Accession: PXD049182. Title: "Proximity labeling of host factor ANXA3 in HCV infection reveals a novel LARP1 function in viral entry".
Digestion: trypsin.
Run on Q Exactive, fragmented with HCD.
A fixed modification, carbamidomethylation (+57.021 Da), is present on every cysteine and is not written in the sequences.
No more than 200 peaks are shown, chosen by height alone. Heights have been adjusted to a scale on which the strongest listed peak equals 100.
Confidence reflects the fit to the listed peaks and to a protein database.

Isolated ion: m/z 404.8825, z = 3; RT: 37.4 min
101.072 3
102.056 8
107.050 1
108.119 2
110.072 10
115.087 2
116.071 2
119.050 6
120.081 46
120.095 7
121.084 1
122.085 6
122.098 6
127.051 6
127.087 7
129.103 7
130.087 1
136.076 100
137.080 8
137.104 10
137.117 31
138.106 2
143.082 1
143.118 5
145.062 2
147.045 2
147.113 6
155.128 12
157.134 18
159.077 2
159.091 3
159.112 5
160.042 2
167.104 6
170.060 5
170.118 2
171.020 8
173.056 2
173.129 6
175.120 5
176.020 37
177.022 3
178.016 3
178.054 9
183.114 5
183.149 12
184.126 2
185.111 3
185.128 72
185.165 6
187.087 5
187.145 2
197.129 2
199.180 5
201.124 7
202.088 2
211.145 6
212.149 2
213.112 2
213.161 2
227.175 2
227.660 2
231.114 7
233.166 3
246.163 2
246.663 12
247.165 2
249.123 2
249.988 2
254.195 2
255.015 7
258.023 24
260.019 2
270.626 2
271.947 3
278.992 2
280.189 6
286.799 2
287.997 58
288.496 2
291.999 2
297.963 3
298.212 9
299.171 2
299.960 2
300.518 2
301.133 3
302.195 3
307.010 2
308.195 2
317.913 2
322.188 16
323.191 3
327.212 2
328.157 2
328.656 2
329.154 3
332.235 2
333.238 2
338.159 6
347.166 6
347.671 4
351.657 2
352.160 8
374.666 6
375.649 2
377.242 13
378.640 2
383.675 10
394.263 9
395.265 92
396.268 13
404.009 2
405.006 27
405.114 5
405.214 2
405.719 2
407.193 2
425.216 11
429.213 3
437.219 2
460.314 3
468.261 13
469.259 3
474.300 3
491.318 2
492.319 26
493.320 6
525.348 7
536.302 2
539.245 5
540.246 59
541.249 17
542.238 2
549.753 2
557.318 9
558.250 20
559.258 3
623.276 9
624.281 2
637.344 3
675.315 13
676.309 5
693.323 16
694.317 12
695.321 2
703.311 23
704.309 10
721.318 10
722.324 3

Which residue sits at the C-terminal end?
Arginine (R)

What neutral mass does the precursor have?
Neutral mass: 1211.626 Da; formula: (m/z − 1.00728) × 3.

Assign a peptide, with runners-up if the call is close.
EFR(+10.01)DYPPLR(+10.01) (prob. 98%)

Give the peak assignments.
y1 at 185.13; y2 at 298.21; y3 at 395.27; y4 at 492.32; y4²⁺ at 246.66; b4 at 558.25; b5 at 721.32; b3-H2O at 425.22; b3-H2O²⁺ at 213.11; b4-H2O at 540.25; b4-H2O²⁺ at 270.63; b5-H2O at 703.31; b5-H2O²⁺ at 352.16; a1 at 102.06; a2 at 249.12; a5 at 693.32; internal-PL-CO at 183.15; internal-PL at 211.15; internal-PPL at 308.20; internal-FR(+10.01)D at 429.21; immonium F at 120.08; immonium Y at 136.08; immonium F+i at 121.08; immonium Y+i at 137.08; internal-PL+i at 212.15; y4²⁺+i at 247.17; y3+i at 396.27; y4+i at 493.32; b4-H2O+i at 541.25; b4+i at 559.26; b5-H2O+i at 704.31; b5+i at 722.32